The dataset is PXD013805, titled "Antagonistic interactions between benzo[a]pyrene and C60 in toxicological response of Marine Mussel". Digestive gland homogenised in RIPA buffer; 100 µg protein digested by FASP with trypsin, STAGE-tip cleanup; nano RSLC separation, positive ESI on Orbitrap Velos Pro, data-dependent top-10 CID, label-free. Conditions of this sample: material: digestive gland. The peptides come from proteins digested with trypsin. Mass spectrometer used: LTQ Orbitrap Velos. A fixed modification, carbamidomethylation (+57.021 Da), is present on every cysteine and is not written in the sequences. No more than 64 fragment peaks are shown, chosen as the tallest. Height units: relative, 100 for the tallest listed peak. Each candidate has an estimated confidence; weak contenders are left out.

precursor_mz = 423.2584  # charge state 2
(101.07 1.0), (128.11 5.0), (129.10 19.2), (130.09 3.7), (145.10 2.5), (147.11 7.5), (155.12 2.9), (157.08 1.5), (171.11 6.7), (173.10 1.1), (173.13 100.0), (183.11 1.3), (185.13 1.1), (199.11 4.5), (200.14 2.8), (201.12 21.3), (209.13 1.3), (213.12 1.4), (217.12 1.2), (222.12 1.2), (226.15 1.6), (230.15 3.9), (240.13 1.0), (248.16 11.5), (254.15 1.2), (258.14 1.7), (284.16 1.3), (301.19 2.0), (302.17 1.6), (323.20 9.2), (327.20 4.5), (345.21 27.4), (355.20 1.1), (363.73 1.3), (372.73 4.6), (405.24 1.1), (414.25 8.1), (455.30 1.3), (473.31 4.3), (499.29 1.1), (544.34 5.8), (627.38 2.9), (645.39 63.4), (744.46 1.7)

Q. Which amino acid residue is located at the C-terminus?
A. Lysine, written K.

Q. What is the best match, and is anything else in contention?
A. TVTAKPTK
ID confidence: 99%

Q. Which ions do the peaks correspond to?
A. 147.11 (y1+), 248.16 (y2+), 345.21 (y3+), 473.31 (y4+), 544.34 (y5+), 645.39 (y6+), 323.20 (y6++), 744.46 (y7+), 372.73 (y7++), 201.12 (b2+), 302.17 (b3+), 129.10 (y1-H2O+), 130.09 (y1-NH3+), 230.15 (y2-H2O+), 327.20 (y3-H2O+), 455.30 (y4-H2O+), 627.38 (y6-H2O+), 363.73 (y7-H2O++), 183.11 (b2-H2O+), 284.16 (b3-H2O+), 355.20 (b4-H2O+), 173.13 (a2+), 414.25 (p-H2O++), 171.11 (internal PT-CO), 199.11 (internal PT), 200.14 (internal AK), 226.15 (internal KP), 301.19 (internal TAK)

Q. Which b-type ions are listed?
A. b2 and b3.

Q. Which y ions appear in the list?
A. y1, y2, y3, y4, y5, y6 and y7.

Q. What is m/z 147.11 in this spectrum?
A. m/z 147.11 is y1+: the last residue (K), charge 1+.

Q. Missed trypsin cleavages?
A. No site was missed.